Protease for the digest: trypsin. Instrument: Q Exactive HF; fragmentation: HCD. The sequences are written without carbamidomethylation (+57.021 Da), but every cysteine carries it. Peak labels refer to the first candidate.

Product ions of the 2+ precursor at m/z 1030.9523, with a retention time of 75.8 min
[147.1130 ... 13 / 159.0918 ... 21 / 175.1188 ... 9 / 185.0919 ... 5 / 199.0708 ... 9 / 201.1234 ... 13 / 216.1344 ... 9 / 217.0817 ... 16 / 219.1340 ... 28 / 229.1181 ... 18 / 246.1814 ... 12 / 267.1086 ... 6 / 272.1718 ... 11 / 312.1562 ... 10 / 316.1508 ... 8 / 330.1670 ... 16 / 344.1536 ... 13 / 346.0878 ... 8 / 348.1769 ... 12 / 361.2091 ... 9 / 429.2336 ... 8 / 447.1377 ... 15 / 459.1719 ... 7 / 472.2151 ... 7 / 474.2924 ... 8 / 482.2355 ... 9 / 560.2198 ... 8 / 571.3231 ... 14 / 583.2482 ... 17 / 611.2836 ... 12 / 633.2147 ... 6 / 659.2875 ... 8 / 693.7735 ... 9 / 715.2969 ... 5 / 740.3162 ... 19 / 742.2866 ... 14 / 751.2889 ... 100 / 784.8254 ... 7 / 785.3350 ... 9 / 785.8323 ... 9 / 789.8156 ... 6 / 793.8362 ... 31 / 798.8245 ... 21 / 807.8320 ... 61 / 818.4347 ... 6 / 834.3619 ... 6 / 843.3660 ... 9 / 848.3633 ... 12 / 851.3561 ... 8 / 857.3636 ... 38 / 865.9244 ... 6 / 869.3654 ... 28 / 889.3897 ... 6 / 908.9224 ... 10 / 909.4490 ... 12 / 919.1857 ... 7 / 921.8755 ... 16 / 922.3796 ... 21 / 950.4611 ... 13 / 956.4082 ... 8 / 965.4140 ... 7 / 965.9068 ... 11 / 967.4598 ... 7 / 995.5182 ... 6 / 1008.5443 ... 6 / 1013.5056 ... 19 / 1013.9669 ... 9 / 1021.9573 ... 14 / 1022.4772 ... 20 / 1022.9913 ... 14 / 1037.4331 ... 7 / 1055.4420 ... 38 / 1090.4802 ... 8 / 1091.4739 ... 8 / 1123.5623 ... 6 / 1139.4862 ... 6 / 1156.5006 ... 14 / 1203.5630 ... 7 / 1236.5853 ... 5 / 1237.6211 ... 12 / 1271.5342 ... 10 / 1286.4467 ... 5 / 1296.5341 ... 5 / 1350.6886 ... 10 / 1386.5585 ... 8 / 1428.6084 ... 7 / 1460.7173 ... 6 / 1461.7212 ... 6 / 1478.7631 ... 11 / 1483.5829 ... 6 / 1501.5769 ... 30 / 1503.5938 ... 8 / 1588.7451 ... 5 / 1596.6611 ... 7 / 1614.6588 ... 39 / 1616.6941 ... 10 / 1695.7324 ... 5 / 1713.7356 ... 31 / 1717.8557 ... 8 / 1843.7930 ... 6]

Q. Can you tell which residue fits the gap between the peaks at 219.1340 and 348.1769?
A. The residue mass of glutamate (E) is 129.0426, which matches the gap of 129.0429.

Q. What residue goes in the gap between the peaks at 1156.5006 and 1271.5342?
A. The residue matching the gap of 115.0336 is aspartate (D), residue mass 115.0269.

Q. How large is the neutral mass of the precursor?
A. 2059.890 Da, the result of (m/z minus 1.00728) times 2.

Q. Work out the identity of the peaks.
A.
y2 +SL	219.1340
y3 +E	348.1769
b2 +SK	216.1344
b4 +HE	482.2355
b5 +E	611.2836
b6 +E	740.3162
b7 +E	869.3654
b8 +W	1055.4420
b9 +T	1156.5006
b10 +D	1271.5342
b11 +D	1386.5585
b11²⁺	693.7735
b12 +D	1501.5769
b12²⁺	751.2889
b13 +L	1614.6588
b13²⁺	807.8320
b14 +V	1713.7356
b14²⁺	857.3636
b15²⁺ +E	921.8755
b16²⁺ +S	965.4140
y2-H2O	201.1234
y3-H2O	330.1670
y4-H2O	429.2336
b7-H2O	851.3561
b8-H2O	1037.4331
b9-NH3	1139.4862
b12-H2O	1483.5829
b12-H2O²⁺	742.2866
b13-H2O	1596.6611
b13-H2O²⁺	798.8245
b14-H2O	1695.7324
b14-H2O²⁺	848.3633
b16-H2O²⁺	956.4082
parent-H2O²⁺	1021.9573
internal TD-H2O	199.0708
internal TD	217.0817
internal DL	229.1181
internal HE	267.1086
internal VES	316.1508
internal DDD	346.0878
internal TDDD	447.1377
internal DDDL	459.1719
immonium W	159.0918
b15²⁺ 13C	922.3796

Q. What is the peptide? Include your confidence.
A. SKHEEEEWTDDDLVESL (0.99)

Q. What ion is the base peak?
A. At m/z 751.2889: b12²⁺, corresponding to the first 12 residues (SKHEEEEWTDDD), charge 2+.

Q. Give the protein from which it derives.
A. Cyclin-H (CCNH, P51946), residues 307 to 323.